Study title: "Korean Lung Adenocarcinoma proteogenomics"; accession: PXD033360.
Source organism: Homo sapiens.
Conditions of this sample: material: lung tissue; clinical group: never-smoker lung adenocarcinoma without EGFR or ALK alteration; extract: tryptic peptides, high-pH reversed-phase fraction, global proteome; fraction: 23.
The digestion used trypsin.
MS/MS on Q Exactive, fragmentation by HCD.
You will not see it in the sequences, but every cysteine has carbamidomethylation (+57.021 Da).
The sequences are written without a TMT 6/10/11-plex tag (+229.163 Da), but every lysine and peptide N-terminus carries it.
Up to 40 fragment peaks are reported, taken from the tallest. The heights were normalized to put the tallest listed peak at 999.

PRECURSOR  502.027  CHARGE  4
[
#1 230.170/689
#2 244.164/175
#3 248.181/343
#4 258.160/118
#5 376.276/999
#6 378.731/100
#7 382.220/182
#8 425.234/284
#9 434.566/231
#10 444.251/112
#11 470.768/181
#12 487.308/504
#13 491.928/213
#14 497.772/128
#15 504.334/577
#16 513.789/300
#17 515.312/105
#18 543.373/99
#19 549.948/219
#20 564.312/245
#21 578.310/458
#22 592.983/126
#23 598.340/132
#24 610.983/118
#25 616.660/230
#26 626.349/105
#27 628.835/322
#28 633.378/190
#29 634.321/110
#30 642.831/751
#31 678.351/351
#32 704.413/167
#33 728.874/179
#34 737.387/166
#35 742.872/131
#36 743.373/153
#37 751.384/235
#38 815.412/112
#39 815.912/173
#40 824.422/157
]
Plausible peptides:
1. REQLMREEAEQK (confidence 99%)
Molecular formula: C78[13C]8H147N23[15N]2O27S | Calculated mass: 2004.0828 Da | Bonds covered: 7 of 11 | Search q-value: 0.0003
Fragment annotation: tag ion 230.170, b2(2+) 258.160, y1 376.276, b4(2+) 378.731, b8(3+) 434.566, b5(2+) 444.251, y2-NH3 487.308, p-NH3(4+) 497.772, y2 504.334, b6-NH3(2+) 513.789, b2 515.312, b7-NH3(2+) 578.310, b3-NH3 626.349, y3 633.378, b8-NH3(2+) 642.831, b9-NH3(2+) 678.351, y4 704.413, y10-NH3(2+) 737.387, b10-NH3(2+) 742.872, b10-NH3(2+) iso1 743.373, b10(2+) 751.384, b11(2+) 815.412, b11(2+) iso1 815.912